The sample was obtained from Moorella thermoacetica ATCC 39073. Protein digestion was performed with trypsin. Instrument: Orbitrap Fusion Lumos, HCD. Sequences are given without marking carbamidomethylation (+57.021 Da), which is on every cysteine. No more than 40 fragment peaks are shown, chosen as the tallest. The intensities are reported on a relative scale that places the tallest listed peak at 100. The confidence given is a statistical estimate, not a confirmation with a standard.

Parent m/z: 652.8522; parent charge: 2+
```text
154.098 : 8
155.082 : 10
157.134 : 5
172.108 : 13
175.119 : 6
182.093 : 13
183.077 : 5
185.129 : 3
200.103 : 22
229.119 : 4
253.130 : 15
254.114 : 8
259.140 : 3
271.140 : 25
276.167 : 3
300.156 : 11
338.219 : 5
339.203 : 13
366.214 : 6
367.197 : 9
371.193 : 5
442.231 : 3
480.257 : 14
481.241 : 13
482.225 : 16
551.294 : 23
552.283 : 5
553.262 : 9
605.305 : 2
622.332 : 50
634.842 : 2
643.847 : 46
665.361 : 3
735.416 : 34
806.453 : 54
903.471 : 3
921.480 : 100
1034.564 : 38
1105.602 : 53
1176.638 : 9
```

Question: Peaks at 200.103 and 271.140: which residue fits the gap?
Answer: Delta = 71.037; match: alanine (A) (residue mass 71.037).

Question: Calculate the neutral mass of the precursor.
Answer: Mass (neutral) 1303.690 Da, computed as (m/z − 1.00728) × 2.

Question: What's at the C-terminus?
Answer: Arginine (R).

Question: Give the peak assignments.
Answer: 157.134 = internal AI-28 | 172.108 = a2 | 175.119 = y1 | 182.093 = b2-18 | 183.077 = b2-17 | 185.129 = internal AI | 200.103 = b2 | 229.119 = internal ID | 253.130 = b3-18 | 254.114 = b3-17 | 259.140 = y2-17 | 271.140 = b3 | 276.167 = y2 | 300.156 = internal AID | 366.214 = b4-18 | 367.197 = b4-17 | 371.193 = internal AAID | 480.257 = y4 | 481.241 = b5-18 | 482.225 = b5-17 | 551.294 = y5 | 552.283 = b6-18 | 553.262 = b6-17 | 605.305 = y6-17 | 622.332 = y6 | 643.847 = prec-18^2 | 665.361 = b7-18 | 735.416 = y7 | 806.453 = y8 | 903.471 = y9-18 | 921.480 = y9 | 1034.564 = y10 | 1105.602 = y11 | 1176.638 = y12

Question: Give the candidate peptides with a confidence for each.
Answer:
  QAAIDALAAGFTR (99%)

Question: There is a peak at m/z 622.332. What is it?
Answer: The ion at m/z 622.332 is y6, corresponding to the last 6 residues (AAGFTR), charge 1+.

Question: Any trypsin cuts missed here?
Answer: The peptide contains none.

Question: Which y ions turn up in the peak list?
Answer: y1, y2, y4, y5, y6, y7, y8, y9, y10, y11 and y12.